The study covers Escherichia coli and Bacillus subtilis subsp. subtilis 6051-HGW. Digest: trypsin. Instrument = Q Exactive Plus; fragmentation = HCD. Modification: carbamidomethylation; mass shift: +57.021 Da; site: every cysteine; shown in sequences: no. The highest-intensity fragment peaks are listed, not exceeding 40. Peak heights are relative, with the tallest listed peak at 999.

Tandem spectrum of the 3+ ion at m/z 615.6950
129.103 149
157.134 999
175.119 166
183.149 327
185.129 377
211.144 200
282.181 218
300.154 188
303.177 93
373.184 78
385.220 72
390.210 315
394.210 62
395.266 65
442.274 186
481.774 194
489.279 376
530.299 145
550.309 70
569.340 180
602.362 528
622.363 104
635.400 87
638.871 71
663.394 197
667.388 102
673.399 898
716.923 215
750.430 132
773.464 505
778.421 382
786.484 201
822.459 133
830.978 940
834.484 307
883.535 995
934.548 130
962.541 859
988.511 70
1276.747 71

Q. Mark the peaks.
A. 175.12 (y1) | 303.18 (y3) | 390.21 (y4) | 489.28 (y5) | 602.36 (y6) | 673.40 (y7) | 786.48 (y8) | 883.54 (y9) | 442.27 (y9++) | 1276.75 (y13) | 638.87 (y13++) | 716.92 (y14++) | 773.46 (y15++) | 830.98 (y16++) | 185.13 (b2) | 300.15 (b3) | 569.34 (b5) | 834.48 (b8) | 962.54 (b9) | 481.77 (b9++) | 530.30 (b10++) | 622.36 (b12++) | 373.18 (y4-NH3) | 822.46 (y16-NH3++) | 157.13 (a2) | 934.55 (a9) | 183.15 (int(PL-CO)) | 211.14 (int(PL)) | 282.18 (int(PLA)) | 385.22 (int(DIR)) | 394.21 (int(PPAQ)) | 395.27 (int(PLAL))

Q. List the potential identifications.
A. ALDIRPPAQPLALVSGAR
Probability: 99%

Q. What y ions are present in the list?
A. y1, y3, y4, y5, y6, y7, y8, y9, y13, y14, y15 and y16.

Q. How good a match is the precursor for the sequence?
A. The error is 0.0 ppm, given a calculated m/z of 615.6950.

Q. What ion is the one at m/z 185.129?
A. That peak, m/z 185.129, is b2: the first 2 residues (AL), charge 1+.